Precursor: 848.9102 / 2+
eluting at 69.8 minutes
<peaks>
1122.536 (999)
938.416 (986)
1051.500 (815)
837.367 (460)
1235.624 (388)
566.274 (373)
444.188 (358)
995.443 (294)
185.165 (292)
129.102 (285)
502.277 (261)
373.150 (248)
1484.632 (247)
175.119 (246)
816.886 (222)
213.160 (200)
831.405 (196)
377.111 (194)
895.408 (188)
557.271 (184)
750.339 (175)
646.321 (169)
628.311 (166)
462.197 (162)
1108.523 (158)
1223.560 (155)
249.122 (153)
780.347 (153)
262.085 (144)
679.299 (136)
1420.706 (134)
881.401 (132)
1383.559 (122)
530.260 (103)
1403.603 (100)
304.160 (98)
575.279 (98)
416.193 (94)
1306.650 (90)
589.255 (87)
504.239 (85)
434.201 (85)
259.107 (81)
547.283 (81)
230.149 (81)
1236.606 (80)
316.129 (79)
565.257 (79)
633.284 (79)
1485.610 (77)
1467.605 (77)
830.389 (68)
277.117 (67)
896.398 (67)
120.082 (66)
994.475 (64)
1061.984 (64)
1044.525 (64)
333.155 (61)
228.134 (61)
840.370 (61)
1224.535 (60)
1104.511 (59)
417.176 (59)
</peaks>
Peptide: EFGGALALTSANSSSER
Probability: 99%
Mods: none
Chemical formula: C70H113N21O28
Precursor mass error: -0.3 ppm
Explained intensity: 56%
Measured neutral mass: 1695.806 Da
Marked peaks: Imm-F 120.082, y1 175.119, a2 249.122, b2-H2O 259.107, b2 277.117, y2 304.160, b3-H2O 316.129, int(FGGA) 333.155, b4-H2O 373.150, a5 434.201, b5-H2O 444.188, b5 462.197, a6 547.283, b6-H2O 557.271, y5 565.257, b6 575.279, b7-H2O 628.311, b7 646.321, y6 679.299, y7 750.339, y8 837.367, y9 938.416, y10 1051.500, y11 1122.536, y12 1235.624, y15 1420.706

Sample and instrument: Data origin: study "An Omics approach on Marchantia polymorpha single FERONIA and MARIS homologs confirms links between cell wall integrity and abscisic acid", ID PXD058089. The origin of the sample is Marchantia polymorpha. Experimental condition: run type: fraction series; material: thallus with rhizoids; pooled conditions: Tak-1, Tak-2, Mpfer-1, Mpmri-1; extract: strong cation exchange fractionation; fraction: SCX fraction 6. enzyme=trypsin. The spectra come from Q Exactive Plus, and fragmentation was by HCD.